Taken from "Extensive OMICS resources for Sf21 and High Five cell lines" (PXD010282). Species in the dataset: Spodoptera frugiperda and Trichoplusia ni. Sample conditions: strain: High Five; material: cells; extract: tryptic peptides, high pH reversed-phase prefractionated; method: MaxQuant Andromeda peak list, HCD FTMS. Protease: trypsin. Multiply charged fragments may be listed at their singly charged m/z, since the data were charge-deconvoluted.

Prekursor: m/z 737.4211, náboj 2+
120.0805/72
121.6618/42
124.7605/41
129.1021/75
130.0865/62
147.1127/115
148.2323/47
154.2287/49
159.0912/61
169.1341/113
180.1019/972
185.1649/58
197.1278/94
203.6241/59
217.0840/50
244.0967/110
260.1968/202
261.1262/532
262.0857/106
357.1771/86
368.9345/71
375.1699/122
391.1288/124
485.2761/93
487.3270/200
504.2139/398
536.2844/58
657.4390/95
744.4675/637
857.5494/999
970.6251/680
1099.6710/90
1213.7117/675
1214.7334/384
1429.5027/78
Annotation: y1-18 129.1021, y1-17 130.0865, y1 147.1127, b2-64 197.1278, y2 260.1968, b2 261.1262, internal M[+15.9949]N 262.0857, internal NEI 357.1771, b3 375.1699, internal M[+15.9949]NE 391.1288, y4 487.3270, b4 504.2139, y6 657.4390, y7 744.4675, y8 857.5494, y9 970.6251, y10 1099.6710, y11 1213.7117
Match: LM[+15.9949]NEILSGIQVIK
How sure: 0.99
Chemical formula: C65H116N16O20S
Calculated monoisotopic mass: 1472.8273 Da
Precursor mass error: +0.3 ppm
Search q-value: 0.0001
Precursor neutral mass: 1472.828 Da